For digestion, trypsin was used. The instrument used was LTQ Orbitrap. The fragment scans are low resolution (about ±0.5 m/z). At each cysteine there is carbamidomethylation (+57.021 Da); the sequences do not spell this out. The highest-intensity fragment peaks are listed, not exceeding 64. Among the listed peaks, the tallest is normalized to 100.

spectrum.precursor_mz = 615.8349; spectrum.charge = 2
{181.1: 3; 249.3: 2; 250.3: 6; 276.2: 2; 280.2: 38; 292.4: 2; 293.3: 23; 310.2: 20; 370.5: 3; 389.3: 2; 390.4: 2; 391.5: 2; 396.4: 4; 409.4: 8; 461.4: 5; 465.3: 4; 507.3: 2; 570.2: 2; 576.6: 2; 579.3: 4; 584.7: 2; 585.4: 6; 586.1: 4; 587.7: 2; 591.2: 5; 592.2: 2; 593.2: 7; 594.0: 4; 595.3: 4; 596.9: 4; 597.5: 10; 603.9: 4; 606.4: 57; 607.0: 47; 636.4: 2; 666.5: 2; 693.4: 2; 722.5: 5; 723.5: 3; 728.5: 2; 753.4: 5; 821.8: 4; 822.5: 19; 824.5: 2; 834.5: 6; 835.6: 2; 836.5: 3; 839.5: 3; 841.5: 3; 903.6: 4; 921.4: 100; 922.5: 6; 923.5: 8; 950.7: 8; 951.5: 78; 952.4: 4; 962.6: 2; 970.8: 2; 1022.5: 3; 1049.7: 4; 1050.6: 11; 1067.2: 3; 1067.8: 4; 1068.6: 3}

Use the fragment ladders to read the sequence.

The precursor sits at m/z 615.8349 with charge 2+, so the neutral mass is 1229.655 Da.

Reading the y ions from the C-terminus, with water plus a proton (19.018) as the start:
y ion 181.1: +162.1 = an open gap
y ion 280.2: +99.1 = V
y ion 409.4: +129.2 = E
y ion 595.3: +185.9 = a gap that could be W, or A + D, or E + G, or S + V
y ion 666.5: +71.2 = A
y ion 753.4: +86.9 = S
y ion 824.5: +71.1 = A
y ion 921.4: +96.9 = P
End of the y ladder to MH+: 309.3 = an open gap

The b series goes from the N-terminus, and its starting value is a proton (1.007):
b ion 310.2: +309.2 = an open gap
b ion 636.4: +326.2 = perhaps Y + Y
b ion 693.4: +57.0 = G
b ion 822.5: +129.1 = E
b ion 951.5: +129.0 = E
b ion 1050.6: +99.1 = V
What is left from the last b ion to MH+ less water: 162.1 = an open gap

These steps get as far as {309.2}PASAGEEV{162.1}, leaving the gaps open.

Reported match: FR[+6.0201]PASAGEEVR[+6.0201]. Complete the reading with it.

309.2 = FR[+6.0201] (calculated 309.190)
162.1 = R[+6.0201] (calculated 162.121)
Peptide mass: 1229.656 Da (calculated).

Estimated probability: 99%
Fragment annotation:
y1 181.1
y2 280.2
b2-NH3 293.3
b2 310.2
b3-H2O 389.3
y3 409.4
y5 595.3
precursor-H2O(2+) 606.4
b6 636.4
y6 666.5
b7 693.4
y7 753.4
b8 822.5
y8 824.5
y9-H2O 903.6
y9 921.4
y9+i 922.5
a9 923.5
b9 951.5
b9+i 952.4
b10 1050.6